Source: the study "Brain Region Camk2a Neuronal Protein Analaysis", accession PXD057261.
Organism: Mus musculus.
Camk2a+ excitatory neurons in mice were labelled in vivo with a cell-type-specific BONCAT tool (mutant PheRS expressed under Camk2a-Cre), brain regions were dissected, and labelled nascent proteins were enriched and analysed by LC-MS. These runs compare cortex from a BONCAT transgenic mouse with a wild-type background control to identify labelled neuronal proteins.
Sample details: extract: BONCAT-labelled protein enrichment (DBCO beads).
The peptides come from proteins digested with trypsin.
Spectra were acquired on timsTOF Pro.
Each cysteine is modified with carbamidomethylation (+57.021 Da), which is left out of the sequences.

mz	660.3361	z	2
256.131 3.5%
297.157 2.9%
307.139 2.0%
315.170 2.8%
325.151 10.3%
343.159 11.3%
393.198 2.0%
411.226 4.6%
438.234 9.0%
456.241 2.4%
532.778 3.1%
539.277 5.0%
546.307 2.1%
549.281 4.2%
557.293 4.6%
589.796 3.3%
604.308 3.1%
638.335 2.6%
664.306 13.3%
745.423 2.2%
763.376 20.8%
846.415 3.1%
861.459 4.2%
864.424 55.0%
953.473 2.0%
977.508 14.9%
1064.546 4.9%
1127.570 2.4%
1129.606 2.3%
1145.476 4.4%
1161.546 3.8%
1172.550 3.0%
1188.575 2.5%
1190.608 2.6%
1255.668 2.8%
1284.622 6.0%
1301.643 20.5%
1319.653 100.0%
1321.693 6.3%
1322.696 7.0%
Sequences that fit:
* [Formyl]-INSITVDNCKK | fairly high
Modified residues: formylation on the N-terminus
Elemental formula: C54H94N16O20S
Monoisotopic mass: 1318.6551 Da
Precursor error: +1.9 ppm
Backbone bonds with an ion: 7 of 10
Protein: Adenylyl cyclase-associated protein 1 (Cap1, P40124)
Residues: 366-376
Peaks accounted for:
1319.653 → precursor
864.424 → y7
763.376 → y6
977.508 → y8
664.306 → y5
343.159 → b3
325.151 → b3-H2O
438.234 → b4-H2O
539.277 → b5-H2O
1064.546 → y9
557.293 → b5
549.281 → y4
1161.546 → y10-NH3
256.131 → b2
589.796 → y10^2
846.415 → y7-H2O
532.778 → y9^2
315.170 → a3
456.241 → b4